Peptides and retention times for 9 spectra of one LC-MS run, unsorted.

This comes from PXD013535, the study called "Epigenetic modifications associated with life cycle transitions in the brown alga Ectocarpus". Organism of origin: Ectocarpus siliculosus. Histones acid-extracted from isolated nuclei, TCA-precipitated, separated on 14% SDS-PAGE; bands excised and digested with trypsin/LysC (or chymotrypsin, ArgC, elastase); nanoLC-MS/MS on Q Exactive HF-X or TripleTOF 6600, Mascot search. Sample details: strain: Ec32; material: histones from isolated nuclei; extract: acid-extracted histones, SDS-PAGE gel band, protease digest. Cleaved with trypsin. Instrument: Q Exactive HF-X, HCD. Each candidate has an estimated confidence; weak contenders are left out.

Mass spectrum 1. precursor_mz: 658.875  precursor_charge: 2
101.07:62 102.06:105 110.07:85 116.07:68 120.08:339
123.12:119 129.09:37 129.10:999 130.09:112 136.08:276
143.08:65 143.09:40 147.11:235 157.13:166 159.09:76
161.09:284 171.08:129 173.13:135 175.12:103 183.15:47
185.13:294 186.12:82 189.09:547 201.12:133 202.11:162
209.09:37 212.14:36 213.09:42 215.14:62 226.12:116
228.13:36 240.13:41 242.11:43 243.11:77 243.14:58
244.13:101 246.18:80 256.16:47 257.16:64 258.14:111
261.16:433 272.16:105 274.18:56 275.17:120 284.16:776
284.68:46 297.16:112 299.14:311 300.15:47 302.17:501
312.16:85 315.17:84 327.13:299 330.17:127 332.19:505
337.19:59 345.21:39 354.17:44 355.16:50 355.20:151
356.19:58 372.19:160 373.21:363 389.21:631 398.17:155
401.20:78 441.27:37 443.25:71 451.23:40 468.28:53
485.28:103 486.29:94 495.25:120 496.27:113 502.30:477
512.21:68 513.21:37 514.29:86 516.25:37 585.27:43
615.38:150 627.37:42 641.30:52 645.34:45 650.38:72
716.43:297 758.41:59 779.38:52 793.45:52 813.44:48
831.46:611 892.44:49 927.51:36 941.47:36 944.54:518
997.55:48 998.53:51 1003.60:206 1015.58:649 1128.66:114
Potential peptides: {"TSIALDTIINQK": "almost certain"}
What each peak is: immonium Q at 101.07, y1-H2O at 129.10, y1-NH3 at 130.09, y1 at 147.11, IA-CO internal at 157.13, a2 at 161.09, b2-H2O at 171.08, SI-CO internal at 173.13, IA internal at 185.13, b2 at 189.09, SI internal at 201.12, TI internal at 215.14, IN internal at 228.13, NQ internal at 243.11, y2-NH3 at 258.14, SIA internal at 272.16, a3 at 274.18, y2 at 275.17, b3-H2O at 284.16, b3 at 302.17, LDT-H2O internal at 312.16, LDT internal at 330.17, a4 at 345.21, b4-H2O at 355.20, INQ internal at 356.19, y3-NH3 at 372.19, b4 at 373.21, y3 at 389.21, ALDT internal at 401.20, LDTI internal at 443.25, b5 at 486.29, y4 at 502.30, y5 at 615.38, y6 at 716.43, y7-H2O at 813.44, y7 at 831.46, y8-NH3 at 927.51, y8 at 944.54, y9 at 1015.58, y10 at 1128.66
RT (min): 64.1

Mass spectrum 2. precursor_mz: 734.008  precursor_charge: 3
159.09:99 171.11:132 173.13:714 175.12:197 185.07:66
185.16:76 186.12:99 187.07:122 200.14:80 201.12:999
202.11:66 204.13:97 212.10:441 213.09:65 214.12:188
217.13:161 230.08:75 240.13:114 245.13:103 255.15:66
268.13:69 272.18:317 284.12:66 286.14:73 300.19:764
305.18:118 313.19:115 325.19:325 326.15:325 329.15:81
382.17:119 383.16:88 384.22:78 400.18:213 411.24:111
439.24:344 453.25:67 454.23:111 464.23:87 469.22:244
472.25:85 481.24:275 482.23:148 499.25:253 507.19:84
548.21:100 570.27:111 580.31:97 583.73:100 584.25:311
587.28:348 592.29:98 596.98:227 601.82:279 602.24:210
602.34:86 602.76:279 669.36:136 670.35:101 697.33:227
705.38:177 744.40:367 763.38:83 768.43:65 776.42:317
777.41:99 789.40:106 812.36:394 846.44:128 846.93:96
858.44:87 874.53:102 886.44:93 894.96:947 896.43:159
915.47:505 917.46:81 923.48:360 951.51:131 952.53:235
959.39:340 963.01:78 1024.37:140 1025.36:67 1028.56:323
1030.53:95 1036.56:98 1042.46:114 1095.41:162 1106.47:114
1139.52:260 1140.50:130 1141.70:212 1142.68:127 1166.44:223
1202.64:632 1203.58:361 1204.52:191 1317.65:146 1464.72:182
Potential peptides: {"EGVNVVAVNDPFM(ox)DIDYMR": "almost certain"}
What each peak is: y1 at 175.12, b2 at 187.07, b3-H2O at 268.13, b3 at 286.14, b4-H2O at 382.17, b4 at 400.18, y3 at 469.22, b5-H2O at 481.24, b5-NH3 at 482.23, b5 at 499.25, b6-H2O at 580.31, y4 at 584.25, b7 at 669.36, y5 at 697.33, b8 at 768.43, y6 at 812.36, y7 at 959.39, y8-CH4SO at 1042.46, y8 at 1106.47, y9-CH4SO at 1139.52
RT (min): 87.5

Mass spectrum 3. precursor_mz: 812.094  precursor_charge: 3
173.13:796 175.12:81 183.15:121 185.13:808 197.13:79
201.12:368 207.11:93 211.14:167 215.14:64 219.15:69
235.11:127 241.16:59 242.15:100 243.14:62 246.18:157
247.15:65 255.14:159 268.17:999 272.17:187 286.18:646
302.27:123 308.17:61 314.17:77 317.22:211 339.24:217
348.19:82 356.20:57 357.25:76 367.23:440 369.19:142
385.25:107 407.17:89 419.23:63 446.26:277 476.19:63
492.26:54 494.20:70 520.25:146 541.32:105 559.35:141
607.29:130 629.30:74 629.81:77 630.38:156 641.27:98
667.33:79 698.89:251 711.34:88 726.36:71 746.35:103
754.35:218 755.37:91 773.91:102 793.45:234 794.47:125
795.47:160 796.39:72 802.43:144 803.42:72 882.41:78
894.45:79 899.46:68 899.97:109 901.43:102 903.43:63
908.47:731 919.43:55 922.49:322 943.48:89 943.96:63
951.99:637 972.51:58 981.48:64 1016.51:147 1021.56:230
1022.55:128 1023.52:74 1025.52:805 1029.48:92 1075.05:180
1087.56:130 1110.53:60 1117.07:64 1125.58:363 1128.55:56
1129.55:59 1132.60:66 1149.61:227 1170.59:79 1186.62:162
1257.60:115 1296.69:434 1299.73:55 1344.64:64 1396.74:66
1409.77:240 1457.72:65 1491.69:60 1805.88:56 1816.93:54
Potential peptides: {"AITVFSPDGHLFQVEYAIEAVK": "almost certain"}
What each peak is: TV-CO internal at 173.13, b2 at 185.13, IT-H2O internal at 197.13, TV internal at 201.12, FS-CO internal at 207.11, IT internal at 215.14, VF-CO internal at 219.15, FS internal at 235.11, IE internal at 243.14, y2 at 246.18, VF internal at 247.15, b3-H2O at 268.17, b3 at 286.18, GHL internal at 308.17, AIE internal at 314.17, y3 at 317.22, TVF internal at 348.19, a4 at 357.25, b4-H2O at 367.23, b4 at 385.25, PDGH internal at 407.17, y4 at 446.26, PDGHL internal at 520.25, y5 at 559.35, y6 at 630.38, y13^2 at 773.91, y7 at 793.45, y14^2 at 802.43, b16-NH3^2 at 894.45, y16-H2O^2 at 899.46, y16-NH3^2 at 899.97, y16^2 at 908.47, y8 at 922.49, y17-NH3^2 at 943.48, y17^2 at 951.99, y18-H2O^2 at 1016.51, y9 at 1021.56, b10 at 1025.52, y19^2 at 1075.05, y20-NH3^2 at 1117.07, y20^2 at 1125.58, y10-NH3 at 1132.60, y10 at 1149.61, y11 at 1296.69, y12 at 1409.77
RT (min): 89.0

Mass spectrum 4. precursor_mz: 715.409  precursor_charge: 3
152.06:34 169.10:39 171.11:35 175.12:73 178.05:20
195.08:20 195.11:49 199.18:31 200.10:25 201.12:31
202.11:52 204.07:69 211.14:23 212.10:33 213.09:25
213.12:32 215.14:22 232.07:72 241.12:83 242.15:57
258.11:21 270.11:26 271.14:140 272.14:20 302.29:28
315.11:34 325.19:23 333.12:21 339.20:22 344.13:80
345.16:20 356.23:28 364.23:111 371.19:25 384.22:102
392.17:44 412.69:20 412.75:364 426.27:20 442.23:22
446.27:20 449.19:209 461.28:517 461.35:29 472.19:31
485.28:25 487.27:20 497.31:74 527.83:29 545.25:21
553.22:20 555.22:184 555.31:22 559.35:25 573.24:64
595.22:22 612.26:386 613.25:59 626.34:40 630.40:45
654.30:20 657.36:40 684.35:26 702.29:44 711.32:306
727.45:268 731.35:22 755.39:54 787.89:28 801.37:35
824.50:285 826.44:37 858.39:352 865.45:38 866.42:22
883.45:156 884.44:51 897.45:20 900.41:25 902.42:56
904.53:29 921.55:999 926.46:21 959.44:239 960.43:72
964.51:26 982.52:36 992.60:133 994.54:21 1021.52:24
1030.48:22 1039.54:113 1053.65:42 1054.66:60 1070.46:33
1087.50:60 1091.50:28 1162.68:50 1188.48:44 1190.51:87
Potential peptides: {"AAQLLEEAGVGLAPPPALSAIR": "almost certain"}
What each peak is: AP internal at 169.10, GL internal at 171.11, y1 at 175.12, PP internal at 195.11, AQ internal at 200.10, LS internal at 201.12, QL internal at 242.15, EAG internal at 258.11, b3 at 271.14, GLAP internal at 339.20, a4 at 356.23, y7^2 at 364.23, b4 at 384.22, y8^2 at 412.75, AQLL internal at 426.27, y4 at 446.27, y9^2 at 461.28, b5 at 497.31, y5 at 559.35, b6 at 626.34, y6 at 630.40, y7 at 727.45, b7 at 755.39, y8 at 824.50, b9-H2O at 865.45, b9-NH3 at 866.42, b9 at 883.45, y9-NH3 at 904.53, y9 at 921.55, b10-H2O at 964.51, b10 at 982.52, y10 at 992.60, b11-H2O at 1021.52, b11 at 1039.54, y12 at 1162.68
RT (min): 87.2

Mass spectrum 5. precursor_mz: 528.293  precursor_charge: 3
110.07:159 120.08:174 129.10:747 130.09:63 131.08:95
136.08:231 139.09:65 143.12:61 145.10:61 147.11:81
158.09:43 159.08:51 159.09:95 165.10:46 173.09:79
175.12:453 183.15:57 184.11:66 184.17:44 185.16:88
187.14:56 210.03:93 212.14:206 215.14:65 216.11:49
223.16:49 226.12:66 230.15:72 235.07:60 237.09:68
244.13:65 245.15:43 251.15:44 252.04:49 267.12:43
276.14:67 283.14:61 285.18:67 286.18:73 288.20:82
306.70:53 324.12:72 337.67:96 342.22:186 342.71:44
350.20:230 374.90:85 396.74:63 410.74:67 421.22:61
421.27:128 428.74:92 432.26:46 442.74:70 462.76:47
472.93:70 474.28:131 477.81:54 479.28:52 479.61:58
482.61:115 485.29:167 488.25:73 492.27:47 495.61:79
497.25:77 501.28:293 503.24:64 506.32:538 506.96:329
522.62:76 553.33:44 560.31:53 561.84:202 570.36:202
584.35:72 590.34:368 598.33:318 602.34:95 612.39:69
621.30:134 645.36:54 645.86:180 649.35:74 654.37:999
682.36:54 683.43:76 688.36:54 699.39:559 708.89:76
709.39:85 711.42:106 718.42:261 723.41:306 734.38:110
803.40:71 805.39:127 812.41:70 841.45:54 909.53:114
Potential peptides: {"M(ox)KQNRPIPQWIR": "almost certain"}
What each peak is: y1-NH3 at 158.09, immonium W at 159.09, y1 at 175.12, b2-CH4SO at 212.14, b2 at 276.14, y2 at 288.20, b5^2 at 337.67, y5^2 at 350.20, b7^2 at 442.74, y3 at 474.28, y11^3 at 479.28, y11^3 13C at 479.61, p-CH4SO^3 at 506.96, p-NH3^3 at 522.62, y9^2 at 590.34, y4 at 602.34, y10-NH3^2 at 645.86, y10^2 at 654.37, y5 at 699.39, y11^2 at 718.42, y7 at 909.53
RT (min): 35.0

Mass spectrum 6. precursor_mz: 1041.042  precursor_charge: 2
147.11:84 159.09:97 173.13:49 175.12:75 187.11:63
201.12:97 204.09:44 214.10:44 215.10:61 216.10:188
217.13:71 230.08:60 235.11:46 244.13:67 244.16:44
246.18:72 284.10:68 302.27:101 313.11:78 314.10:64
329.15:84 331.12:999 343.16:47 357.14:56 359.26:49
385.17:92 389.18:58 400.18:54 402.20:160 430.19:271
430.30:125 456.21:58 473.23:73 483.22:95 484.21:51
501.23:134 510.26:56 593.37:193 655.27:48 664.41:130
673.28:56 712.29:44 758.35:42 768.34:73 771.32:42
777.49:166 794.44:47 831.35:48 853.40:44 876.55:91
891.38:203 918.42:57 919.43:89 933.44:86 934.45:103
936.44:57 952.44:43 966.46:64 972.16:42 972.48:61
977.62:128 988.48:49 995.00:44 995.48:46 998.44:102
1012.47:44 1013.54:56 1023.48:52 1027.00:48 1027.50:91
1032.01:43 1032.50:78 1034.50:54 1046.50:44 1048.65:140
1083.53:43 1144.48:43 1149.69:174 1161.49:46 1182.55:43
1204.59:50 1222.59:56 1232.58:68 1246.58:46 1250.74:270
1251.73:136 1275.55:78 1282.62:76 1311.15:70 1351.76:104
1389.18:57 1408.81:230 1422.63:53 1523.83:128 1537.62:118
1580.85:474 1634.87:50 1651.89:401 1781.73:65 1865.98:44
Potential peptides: {"TNDVAGDGTTTATVLAYAIVK": "almost certain"}
What each peak is: y1 at 147.11, TV-CO internal at 173.13, DV-CO internal at 187.11, TV internal at 201.12, DV internal at 215.10, b2 at 216.10, ND internal at 230.08, AY internal at 235.11, y2 at 246.18, b3-H2O at 313.11, b3-NH3 at 314.10, NDV internal at 329.15, b3 at 331.12, DVAG internal at 343.16, y3 at 359.26, NDVA internal at 400.18, a4 at 402.20, b4 at 430.19, y4 at 430.30, a5 at 473.23, b5-H2O at 483.22, b5-NH3 at 484.21, b5 at 501.23, y5 at 593.37, b7-H2O at 655.27, y6 at 664.41, b7 at 673.28, b8-H2O at 712.29, y7 at 777.49, b9 at 831.35, y8 at 876.55, y9 at 977.62, y10 at 1048.65, y11 at 1149.69, y12 at 1250.74, y14 at 1408.81, y15 at 1523.83, y16 at 1580.85, y17-NH3 at 1634.87, y17 at 1651.89, y19 at 1865.98
RT (min): 81.8

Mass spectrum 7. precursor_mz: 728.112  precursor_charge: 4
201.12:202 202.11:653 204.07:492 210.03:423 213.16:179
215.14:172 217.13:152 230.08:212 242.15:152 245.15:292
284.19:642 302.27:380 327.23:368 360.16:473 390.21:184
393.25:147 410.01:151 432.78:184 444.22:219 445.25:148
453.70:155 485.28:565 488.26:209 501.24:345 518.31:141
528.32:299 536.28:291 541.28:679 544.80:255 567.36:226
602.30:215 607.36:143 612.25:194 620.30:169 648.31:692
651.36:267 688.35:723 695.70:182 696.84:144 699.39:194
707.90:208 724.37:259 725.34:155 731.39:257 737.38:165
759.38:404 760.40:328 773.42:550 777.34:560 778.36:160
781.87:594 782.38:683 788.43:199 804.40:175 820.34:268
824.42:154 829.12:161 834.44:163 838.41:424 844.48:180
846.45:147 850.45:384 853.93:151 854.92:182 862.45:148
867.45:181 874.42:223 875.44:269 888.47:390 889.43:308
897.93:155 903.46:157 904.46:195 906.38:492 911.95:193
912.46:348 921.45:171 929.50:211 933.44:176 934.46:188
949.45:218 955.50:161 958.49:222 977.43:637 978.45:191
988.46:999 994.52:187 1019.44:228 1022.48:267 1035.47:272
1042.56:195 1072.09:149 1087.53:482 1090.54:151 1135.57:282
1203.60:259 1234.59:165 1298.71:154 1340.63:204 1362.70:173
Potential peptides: {"NDKDFAEKLAAPFDLFVNDAFGTAHR": "almost certain"}
What each peak is: b2 at 230.08, PFD internal at 360.16, y5 at 541.28, b11^2 at 602.30, y6 at 688.35, b13^2 at 724.37, y7 at 759.38, b14^2 at 781.87, b14^2 13C at 782.38, b7 at 820.34, b15^2 at 838.41, y15^2 at 853.93, y8 at 874.42, y16^2 at 889.43, b16^2 at 911.95, y9 at 988.46, y10 at 1087.53, b11 at 1203.60, y11 at 1234.59
RT (min): 88.7

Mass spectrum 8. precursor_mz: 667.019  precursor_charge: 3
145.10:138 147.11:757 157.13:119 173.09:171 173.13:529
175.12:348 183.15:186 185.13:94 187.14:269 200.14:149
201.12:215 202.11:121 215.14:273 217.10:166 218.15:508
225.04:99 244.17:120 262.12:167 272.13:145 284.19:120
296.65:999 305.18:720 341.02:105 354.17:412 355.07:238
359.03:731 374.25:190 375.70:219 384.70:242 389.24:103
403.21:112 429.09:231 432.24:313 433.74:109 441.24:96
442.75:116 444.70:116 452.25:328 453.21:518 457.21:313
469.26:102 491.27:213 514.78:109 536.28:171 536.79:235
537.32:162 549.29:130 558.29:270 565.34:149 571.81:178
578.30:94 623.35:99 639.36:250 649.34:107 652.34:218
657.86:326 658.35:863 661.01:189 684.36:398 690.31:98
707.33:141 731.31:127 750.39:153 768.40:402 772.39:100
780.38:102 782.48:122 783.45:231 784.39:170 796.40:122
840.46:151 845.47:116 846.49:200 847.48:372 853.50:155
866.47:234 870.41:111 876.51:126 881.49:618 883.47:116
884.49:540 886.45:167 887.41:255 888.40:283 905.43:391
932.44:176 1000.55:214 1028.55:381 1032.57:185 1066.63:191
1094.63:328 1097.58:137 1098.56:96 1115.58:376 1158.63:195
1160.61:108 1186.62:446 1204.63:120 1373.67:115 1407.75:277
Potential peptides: {"IGRIEDVTPIPTDC(cam)TRR": "almost certain"}
What each peak is: y1 at 175.12, y4^2 at 296.65, y5^2 at 354.17, b8-H2O^2 at 433.74, b8^2 at 442.75, y7-NH3^2 at 444.70, y7^2 at 453.21, b9^2 at 491.27, y9^2 at 558.29, y11-H2O^2 at 649.34, y11^2 at 658.35, p-H2O^3 at 661.01, b6 at 684.36, y5-NH3 at 690.31, y5 at 707.33, PTDC(cam)TR internal at 731.31, y13^2 at 780.38, b7 at 783.45, b14^2 at 784.39, b8-H2O at 866.47, b8 at 884.49, y7-H2O at 887.41, y7-NH3 at 888.40, y7 at 905.43, a10 at 1066.63, b10 at 1094.63, y9-NH3 at 1098.56, y9 at 1115.58, b13 at 1407.75
Apparently also in the isolation window: RDGQPITLFSAK (2+, m/z 666.87): y1 at 147.11, y2 at 218.15, b2 at 272.13, y3 at 305.18, y4 at 452.25, b4 at 457.21, b7 at 768.40, b8 at 881.49, b9 at 1028.55, b11 at 1186.62
RT (min): 47.1

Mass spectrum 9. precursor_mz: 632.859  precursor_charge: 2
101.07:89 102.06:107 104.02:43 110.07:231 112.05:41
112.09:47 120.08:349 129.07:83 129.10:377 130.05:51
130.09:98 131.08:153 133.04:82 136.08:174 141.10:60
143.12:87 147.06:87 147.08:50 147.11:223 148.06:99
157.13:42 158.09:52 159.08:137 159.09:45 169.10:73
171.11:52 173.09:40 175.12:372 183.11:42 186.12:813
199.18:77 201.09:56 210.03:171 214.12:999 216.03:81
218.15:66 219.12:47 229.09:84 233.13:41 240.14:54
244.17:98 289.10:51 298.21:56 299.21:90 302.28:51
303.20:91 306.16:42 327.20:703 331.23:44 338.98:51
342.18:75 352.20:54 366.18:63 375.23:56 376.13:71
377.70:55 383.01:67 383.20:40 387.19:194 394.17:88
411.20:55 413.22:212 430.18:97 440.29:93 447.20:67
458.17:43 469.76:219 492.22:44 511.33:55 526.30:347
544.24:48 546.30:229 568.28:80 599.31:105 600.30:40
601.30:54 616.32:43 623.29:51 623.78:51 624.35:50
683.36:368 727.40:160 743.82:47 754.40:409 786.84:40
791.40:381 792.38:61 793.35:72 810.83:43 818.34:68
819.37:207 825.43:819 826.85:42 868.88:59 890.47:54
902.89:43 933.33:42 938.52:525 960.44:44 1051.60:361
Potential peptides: {"NVLIAAHGNSLR": "almost certain"}
What each peak is: immonium H at 110.07, immonium R-NH3 at 112.09, y1-NH3 at 158.09, y1 at 175.12, a2 at 186.12, b2 at 214.12, LIA internal at 298.21, a3 at 299.21, b3 at 327.20, y6^2 at 342.18, y3 at 375.23, y7^2 at 377.70, y8^2 at 413.22, b4 at 440.29, y9^2 at 469.76, b5 at 511.33, y10^2 at 526.30, y5 at 546.30, p-NH3^2 at 624.35, y6 at 683.36, y7 at 754.40, y8 at 825.43, y9 at 938.52, y10 at 1051.60
Apparently also in the isolation window: GGNM(ox)VPAM(ox)IDTK (2+, m/z 633.30): y1 at 147.11, b3 at 229.09, b4 at 376.13, y7 at 791.40, y8 at 890.47
RT (min): 34.5